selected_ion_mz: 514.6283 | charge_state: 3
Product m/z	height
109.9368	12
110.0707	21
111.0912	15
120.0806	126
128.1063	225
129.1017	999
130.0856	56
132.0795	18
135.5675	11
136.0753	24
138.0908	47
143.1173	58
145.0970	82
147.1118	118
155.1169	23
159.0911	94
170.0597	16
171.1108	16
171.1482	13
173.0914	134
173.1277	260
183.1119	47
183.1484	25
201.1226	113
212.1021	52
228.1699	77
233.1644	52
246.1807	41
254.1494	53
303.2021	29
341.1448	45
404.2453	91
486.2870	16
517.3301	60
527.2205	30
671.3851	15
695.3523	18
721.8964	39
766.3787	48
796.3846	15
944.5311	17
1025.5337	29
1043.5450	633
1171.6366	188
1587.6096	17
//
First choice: VTAVKPNEWITGVK
Confidence: firm, 99%
Modified residues: none; Molecular formula: C71H116N18O20; Calculated monoisotopic mass: 1540.8613 Da; Error: +1.1 ppm; Share of listed intensity explained: 82%; Backbone bonds with an ion: 9 of 13; Observed mass: 1540.863 Da
Assignments: 129.1017 y1-H2O; 130.0856 y1-NH3; 143.1173 internal-AV-CO; 145.0970 internal-TA-CO; 147.1118 y1; 159.0911 Imm-W; 171.1108 internal-AV; 173.0914 internal-TA; 173.1277 a2; 183.1119 b2-H2O; 201.1226 b2; 212.1021 internal-PN; 228.1699 y2-H2O; 246.1807 y2; 254.1494 b3-H2O; 303.2021 y3; 341.1448 internal-PNE; 404.2453 y4; 517.3301 y5; 527.2205 internal-PNEW; 671.3851 y12²⁺; 721.8964 y13²⁺; 1025.5337 b9; 1043.5450 y9; 1171.6366 y10

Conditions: enzyme=trypsin. Data acquired on Q Exactive. The peak lists were processed by MaxQuant, which moves fragments of known charge to their 1+ m/z.